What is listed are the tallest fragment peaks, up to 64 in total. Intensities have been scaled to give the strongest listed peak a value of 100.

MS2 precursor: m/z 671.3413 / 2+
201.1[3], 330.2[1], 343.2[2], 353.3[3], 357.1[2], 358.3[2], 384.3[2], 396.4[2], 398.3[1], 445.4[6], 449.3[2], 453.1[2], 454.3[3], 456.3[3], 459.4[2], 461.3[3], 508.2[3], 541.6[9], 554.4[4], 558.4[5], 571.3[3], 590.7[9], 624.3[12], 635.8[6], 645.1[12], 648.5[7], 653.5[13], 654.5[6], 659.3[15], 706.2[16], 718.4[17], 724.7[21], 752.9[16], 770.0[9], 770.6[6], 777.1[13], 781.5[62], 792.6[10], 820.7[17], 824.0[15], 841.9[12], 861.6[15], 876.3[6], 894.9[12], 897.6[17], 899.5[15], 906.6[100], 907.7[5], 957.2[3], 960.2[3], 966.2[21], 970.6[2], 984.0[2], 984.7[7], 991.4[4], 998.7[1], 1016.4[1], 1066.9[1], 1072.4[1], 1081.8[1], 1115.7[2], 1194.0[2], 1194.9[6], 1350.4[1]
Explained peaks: y3 = 358.3, y4 = 445.4, y5 = 558.4, y6 = 718.4, b4 = 461.3, b5 = 624.3, b7 = 897.6, b8 = 984.7, b10 = 1194.9
Peptide: LLYAYC[Carbamidomethyl]LSPIE (90%)
Chemical formula: C63H96N12O18S
From protein: Uncharacterized protein (NWMN_1278, A0A0H3K8J2)
Protein positions: 333-343
Protein's organism: Staphylococcus aureus
Observed mass: 1340.668 Da

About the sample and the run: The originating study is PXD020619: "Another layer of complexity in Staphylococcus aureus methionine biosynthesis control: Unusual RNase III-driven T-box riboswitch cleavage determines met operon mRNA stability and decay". Species of origin: Staphylococcus aureus subsp. aureus str. Newman. Proteolytic enzyme: trypsin. Fragment tolerance: 0.5 m/z.